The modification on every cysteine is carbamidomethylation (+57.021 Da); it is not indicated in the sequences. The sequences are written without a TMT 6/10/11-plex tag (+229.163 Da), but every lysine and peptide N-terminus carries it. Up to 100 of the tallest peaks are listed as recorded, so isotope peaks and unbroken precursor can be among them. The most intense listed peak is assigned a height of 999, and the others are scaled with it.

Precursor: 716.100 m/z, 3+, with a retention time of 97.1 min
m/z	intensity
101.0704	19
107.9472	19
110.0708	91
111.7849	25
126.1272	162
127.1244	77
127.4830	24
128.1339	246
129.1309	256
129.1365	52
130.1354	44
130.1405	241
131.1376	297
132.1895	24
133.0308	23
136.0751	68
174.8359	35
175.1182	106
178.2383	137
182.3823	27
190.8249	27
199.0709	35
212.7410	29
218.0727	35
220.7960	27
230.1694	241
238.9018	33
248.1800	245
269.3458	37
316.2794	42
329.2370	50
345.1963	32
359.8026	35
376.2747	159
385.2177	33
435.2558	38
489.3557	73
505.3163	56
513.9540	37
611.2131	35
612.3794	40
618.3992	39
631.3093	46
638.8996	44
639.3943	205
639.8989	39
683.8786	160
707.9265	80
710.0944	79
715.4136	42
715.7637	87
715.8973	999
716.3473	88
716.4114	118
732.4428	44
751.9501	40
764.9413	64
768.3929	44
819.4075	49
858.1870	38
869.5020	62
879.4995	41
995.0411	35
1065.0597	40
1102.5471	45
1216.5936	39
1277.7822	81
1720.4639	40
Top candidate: KLVSYLDHNLEK
How sure: 90%
PTMs: only the fixed ones
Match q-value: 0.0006
Protein match: Prosaposin (PSAP, A0ABI7YHN0)
Taxon: Felis catus
Neutral mass: 2145.278 Da
Peak assignments: y1 +K 376.2747; y2 +E 505.3163; y3 +L 618.3992; y4 +N 732.4428; y5 +H 869.5020; y5^2 435.2558; b7 1277.7822; b7^2 639.3943; b8^2 +H 707.9265; b9^2 +N 764.9413; p-18^3 710.0944; immonium H 110.0708; immonium Y 136.0751; intact tag 230.1694; reporter ion 126.1272; reporter ion 127.1244; reporter ion 128.1339; reporter ion 129.1309; reporter ion 129.1365; reporter ion 130.1354; reporter ion 130.1405; reporter ion 131.1376; b7^2 13C 639.8989

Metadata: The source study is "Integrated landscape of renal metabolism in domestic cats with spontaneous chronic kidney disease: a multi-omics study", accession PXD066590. This sample is of Felis catus origin. Sample conditions: material: kidney cortex. Enzyme: trypsin. Mass spectrometer used: Orbitrap Fusion Lumos.